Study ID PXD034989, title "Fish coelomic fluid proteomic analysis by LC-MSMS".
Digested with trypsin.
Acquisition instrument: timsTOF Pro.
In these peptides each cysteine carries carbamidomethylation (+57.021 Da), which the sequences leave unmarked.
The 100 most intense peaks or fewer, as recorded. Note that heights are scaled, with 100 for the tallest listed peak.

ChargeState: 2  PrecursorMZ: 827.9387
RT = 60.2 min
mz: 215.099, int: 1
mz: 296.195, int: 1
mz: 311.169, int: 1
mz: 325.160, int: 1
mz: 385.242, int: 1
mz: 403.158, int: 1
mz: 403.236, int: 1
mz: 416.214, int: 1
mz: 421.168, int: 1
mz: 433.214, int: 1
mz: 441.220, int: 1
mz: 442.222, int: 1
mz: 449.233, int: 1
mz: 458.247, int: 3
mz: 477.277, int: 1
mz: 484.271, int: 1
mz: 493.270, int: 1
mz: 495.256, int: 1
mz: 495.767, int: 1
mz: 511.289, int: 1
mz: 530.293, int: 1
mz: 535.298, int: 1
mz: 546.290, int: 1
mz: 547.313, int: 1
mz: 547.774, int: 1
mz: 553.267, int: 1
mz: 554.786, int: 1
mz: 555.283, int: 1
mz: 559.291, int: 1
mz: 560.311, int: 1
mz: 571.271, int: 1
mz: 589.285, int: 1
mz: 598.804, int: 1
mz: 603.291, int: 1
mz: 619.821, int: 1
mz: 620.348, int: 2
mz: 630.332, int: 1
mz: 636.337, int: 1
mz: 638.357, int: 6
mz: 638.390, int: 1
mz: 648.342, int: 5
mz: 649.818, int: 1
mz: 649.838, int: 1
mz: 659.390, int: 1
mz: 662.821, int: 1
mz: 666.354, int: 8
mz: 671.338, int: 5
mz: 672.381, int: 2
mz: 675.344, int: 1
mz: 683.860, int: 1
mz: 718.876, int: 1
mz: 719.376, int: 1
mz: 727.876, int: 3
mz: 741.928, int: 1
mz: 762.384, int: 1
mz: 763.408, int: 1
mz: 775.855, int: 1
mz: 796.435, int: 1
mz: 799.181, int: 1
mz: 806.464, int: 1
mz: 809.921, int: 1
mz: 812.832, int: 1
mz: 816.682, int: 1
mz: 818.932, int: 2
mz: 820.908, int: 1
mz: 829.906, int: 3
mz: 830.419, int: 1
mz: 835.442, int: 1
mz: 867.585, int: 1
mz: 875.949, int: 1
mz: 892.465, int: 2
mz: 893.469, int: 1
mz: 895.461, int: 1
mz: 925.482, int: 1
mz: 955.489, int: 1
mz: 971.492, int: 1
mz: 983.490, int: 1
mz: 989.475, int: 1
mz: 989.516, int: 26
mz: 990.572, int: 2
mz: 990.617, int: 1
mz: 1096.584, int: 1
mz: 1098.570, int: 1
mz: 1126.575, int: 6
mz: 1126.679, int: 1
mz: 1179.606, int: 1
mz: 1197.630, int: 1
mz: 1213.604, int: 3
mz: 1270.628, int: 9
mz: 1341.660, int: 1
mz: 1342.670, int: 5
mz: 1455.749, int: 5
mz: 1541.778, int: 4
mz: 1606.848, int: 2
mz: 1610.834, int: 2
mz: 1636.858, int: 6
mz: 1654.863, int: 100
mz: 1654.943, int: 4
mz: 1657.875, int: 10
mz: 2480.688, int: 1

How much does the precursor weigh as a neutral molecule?
It comes to 1653.863 Da, via (m/z − 1.00728) × 2.

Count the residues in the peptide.
15 amino acid residues.

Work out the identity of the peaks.
458.25 is y3 | 559.29 is y4 | 672.38 is y5 | 835.44 is y6 | 892.47 is y7 | 989.52 is y8 | 495.26 is y8^2 | 1126.58 is y9 | 1213.60 is y10 | 1270.63 is y11 | 1341.66 is y12 | 671.34 is y12^2 | 727.88 is y13^2 | 1541.78 is y14 | 385.24 is b4 | 666.35 is b7 | 763.41 is b8 | 983.49 is b10 | 1096.58 is b11 | 1197.63 is b12 | 441.22 is y3-NH3 | 554.79 is y9-H2O^2 | 555.28 is y9-NH3^2 | 662.82 is y12-NH3^2 | 718.88 is y13-H2O^2 | 762.38 is y14-H2O^2 | 296.20 is b3-H2O | 511.29 is b6-H2O | 648.34 is b7-H2O | 1179.61 is b12-H2O | 638.36 is a7 | 818.93 is p-H2O^2 | 1654.86 is p | 719.38 is y13-H2O^2 iso1 | 893.47 is y7 iso1

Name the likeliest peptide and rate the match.
LSIAGSHPGYLTPWR, almost certain, 99%

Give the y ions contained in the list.
y3, y4, y5, y6, y7, y8, y9, y10, y11, y12, y13 and y14.

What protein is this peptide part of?
Sex hormone-binding globulin (shbg, A0A8C9ZC22, Sander lucioperca), residues 325 to 339.

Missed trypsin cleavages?
There are none.

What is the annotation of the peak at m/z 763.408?
m/z 763.408 corresponds to b8, i.e. the first 8 residues (LSIAGSHP), charge 1+.